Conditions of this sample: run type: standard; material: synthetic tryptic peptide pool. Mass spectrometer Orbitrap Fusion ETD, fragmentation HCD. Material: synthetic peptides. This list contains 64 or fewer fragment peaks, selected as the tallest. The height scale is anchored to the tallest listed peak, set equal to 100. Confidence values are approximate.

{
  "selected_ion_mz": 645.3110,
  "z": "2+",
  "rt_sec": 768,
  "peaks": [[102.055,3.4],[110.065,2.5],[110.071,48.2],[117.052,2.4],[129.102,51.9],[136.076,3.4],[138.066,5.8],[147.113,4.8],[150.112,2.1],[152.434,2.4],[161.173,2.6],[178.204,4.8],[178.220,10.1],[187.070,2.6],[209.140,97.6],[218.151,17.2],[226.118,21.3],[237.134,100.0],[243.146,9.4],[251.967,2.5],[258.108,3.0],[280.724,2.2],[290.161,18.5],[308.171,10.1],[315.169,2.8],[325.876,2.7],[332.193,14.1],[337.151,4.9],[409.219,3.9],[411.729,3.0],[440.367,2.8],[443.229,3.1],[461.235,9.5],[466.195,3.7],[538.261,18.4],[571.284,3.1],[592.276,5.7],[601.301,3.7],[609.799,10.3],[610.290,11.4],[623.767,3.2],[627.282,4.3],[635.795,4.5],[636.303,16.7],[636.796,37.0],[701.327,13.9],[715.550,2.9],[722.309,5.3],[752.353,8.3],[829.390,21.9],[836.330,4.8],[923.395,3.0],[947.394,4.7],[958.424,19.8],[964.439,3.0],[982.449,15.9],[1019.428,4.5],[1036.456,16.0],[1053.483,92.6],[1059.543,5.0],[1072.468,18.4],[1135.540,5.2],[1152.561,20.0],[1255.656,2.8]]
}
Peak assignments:
y2 +KA 218.151
y3 +N 332.193
y4 +E 461.235
y6 +YQ 752.353
y8 +TE 982.449
y9 +A 1053.483
y10 +V 1152.561
b2 +HV 237.134
b3 +A 308.171
b4 +T 409.219
b5 +E 538.261
b6 +Y 701.327
b7 +Q 829.390
b8 +E 958.424
b9 +N 1072.468
y3-NH3 315.169
y4-H2O 443.229
y5-H2O 571.284
y8-H2O 964.439
y9-NH3 1036.456
b3-H2O 290.161
b10-NH3 2+ 592.276
a2 209.140
p-H2O 2+ 636.303
p-NH3 2+ 636.796
NK internal 243.146
QE internal 258.108
imm E 102.055
imm H 110.071
imm Y 136.076
Assignment: HVATEYQENKA - very high, 99%
Modifications: none; Molecular formula: C55H84N16O20; Calculated mass: 1288.6048 Da; Error: +2.1 ppm; Intensity explained: 76%; Bond coverage: 9 of 10; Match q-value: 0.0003; Neutral mass: 1288.607 Da; Termini: one end was not made by the enzyme; Stretches of unproven order: K10-A11